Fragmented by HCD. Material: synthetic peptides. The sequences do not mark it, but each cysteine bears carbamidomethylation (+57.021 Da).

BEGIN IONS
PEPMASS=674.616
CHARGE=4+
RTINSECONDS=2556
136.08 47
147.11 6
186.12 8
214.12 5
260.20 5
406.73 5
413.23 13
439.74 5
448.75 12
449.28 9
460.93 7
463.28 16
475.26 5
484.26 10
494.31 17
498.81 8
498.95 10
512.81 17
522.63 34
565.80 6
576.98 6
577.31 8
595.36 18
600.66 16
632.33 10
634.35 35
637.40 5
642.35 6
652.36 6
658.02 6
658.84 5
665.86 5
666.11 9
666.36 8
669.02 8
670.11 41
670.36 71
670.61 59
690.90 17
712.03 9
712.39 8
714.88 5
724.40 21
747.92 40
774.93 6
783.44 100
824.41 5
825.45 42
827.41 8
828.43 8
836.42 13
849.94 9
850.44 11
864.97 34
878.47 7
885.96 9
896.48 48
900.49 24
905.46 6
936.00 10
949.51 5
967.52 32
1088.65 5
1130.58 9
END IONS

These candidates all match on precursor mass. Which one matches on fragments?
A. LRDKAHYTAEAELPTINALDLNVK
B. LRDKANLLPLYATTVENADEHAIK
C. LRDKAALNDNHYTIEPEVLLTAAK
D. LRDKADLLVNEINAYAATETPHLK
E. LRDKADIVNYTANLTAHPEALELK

D, peptide LRDKADLLVNEINAYAATETPHLK. A count of matched b and y ions gives 3 for A, 3 for B, 4 for C, 34 for D and 5 for E.

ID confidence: near certain
Marked peaks: 136.08 (imm. Y), 147.11 (y1), 186.12 (int VN-CO), 214.12 (int VN), 260.20 (y2), 406.73 (b7 2+), 413.23 (y7 2+), 439.74 (y8-H2O 2+), 448.75 (y8 2+), 460.93 (b12 3+), 463.28 (b8 2+), 475.26 (y9-H2O 2+), 484.26 (y9 2+), 494.31 (y4), 498.95 (b13 3+), 512.81 (b9 2+), 522.63 (b14 3+), 565.80 (y10 2+), 576.98 (b15 3+), 577.31 (b15 3+ M+1), 595.36 (y5), 600.66 (b16 3+), 634.35 (b11 2+), 658.02 (b18 3+), 666.36 (y18 3+), 670.11 (parent-H2O 4+), 670.36 (parent-NH3 4+), 670.61 (parent-NH3 4+ M+1), 690.90 (b12 2+), 714.88 (y13 2+), 724.40 (y6), 747.92 (b13 2+), 774.93 (b14-NH3 2+), 783.44 (b14 2+), 825.45 (y7), 836.42 (y15 2+), 850.44 (b23 3+), 864.97 (b15 2+), 878.47 (y8-H2O), 885.96 (y16 2+), 896.48 (y8), 900.49 (b16 2+), 936.00 (b17 2+), 949.51 (y9-H2O), 967.52 (y9), 1130.58 (y10)